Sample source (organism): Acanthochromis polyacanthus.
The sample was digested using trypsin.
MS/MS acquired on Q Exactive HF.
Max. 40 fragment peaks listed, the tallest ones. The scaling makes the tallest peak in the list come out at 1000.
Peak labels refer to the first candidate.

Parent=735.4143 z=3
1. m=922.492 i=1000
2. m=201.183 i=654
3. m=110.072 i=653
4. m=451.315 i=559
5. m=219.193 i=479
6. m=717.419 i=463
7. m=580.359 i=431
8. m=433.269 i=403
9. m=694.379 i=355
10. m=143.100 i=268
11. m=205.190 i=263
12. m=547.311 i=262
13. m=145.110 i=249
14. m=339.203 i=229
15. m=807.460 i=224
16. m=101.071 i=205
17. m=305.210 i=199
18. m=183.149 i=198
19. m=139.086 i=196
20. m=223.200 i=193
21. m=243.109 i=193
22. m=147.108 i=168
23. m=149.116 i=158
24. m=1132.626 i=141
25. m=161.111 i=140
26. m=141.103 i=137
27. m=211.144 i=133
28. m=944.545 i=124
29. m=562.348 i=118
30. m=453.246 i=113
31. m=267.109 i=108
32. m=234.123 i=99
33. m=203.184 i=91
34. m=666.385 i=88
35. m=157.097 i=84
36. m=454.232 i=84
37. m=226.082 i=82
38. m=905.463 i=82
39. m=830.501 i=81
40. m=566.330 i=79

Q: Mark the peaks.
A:
y1 +K(itraq8): 451.315
y2 +E: 580.359
y3 +H: 717.419
y4 +L: 830.501
y5 +N: 944.545
b1 +(itraq8)-Q: 433.269
b2 +N: 547.311
b3 +F: 694.379
b4 +I: 807.460
b5 +D: 922.492
b7 +PL: 1132.626
y2-18: 562.348
b5-17: 905.463
a3: 666.385
internal-PL-28: 183.149
internal-PL: 211.144
internal-QN: 243.109
internal-HE: 267.109
internal-PLQ: 339.203
internal-PLQN: 453.246
internal-PLQNL: 566.330
immonium Q: 101.071
immonium H: 110.072
tag ion: 305.210

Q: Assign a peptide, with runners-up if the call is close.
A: (itraq8)-QNFIDPLQNLHEK(itraq8) - very strong, 99%

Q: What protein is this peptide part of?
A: SH3 domain containing GRB2 like 2a, endophilin A1 (A0A3Q1FXW0), residues 137 to 149 (other genes whose proteins hold it: 6).